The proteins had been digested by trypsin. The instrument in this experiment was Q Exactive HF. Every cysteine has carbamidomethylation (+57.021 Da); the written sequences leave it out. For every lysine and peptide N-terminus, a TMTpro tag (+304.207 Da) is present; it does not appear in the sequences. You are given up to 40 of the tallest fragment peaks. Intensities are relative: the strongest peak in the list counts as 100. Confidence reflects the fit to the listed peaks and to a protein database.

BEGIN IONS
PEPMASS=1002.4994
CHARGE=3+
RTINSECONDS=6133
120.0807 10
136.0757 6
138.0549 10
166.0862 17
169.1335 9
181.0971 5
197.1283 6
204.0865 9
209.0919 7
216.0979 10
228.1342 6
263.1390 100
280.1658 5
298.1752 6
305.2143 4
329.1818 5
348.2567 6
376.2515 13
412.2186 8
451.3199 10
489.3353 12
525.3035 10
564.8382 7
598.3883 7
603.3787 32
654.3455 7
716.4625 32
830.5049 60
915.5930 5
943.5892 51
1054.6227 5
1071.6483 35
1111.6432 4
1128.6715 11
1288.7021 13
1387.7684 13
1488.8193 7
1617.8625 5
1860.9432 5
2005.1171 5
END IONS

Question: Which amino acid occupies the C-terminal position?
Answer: It is phenylalanine (F).

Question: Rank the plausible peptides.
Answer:
* ALNLNLQGCVTENENDPVTNIEPF [almost certain, 99%]

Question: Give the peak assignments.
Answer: y1 = 166.0862; y2 = 263.1390; b1 = 376.2515; b2 = 489.3353; b3 = 603.3787; b4 = 716.4625; b5 = 830.5049; b6 = 943.5892; b7 = 1071.6483; b8 = 1128.6715; b9 = 1288.7021; b10 = 1387.7684; b11 = 1488.8193; b12 = 1617.8625; b14 = 1860.9432; b7-NH3 = 1054.6227; b8-NH3 = 1111.6432; a1 = 348.2567; a6 = 915.5930; internal PV-CO = 169.1335; internal PV = 197.1283; internal TN = 216.0979; internal LN = 228.1342; internal PVT-H2O = 280.1658; internal PVT = 298.1752; internal TNI = 329.1818; internal PVTN = 412.2186; internal PVTNI = 525.3035; internal PVTNIE = 654.3455; immonium F = 120.0807; tag ion = 305.2143

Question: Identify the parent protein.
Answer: Dedicator of cytokinesis 10 (Dock10, A0ABK0KZN9), residues 413 to 436.

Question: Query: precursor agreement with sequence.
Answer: Compared with the calculated m/z (1002.4997), the error amounts to -0.3 ppm.

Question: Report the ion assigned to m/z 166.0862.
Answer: Ion: y1. m/z: 166.0862. Corresponds to the last residue (F), charge 1+.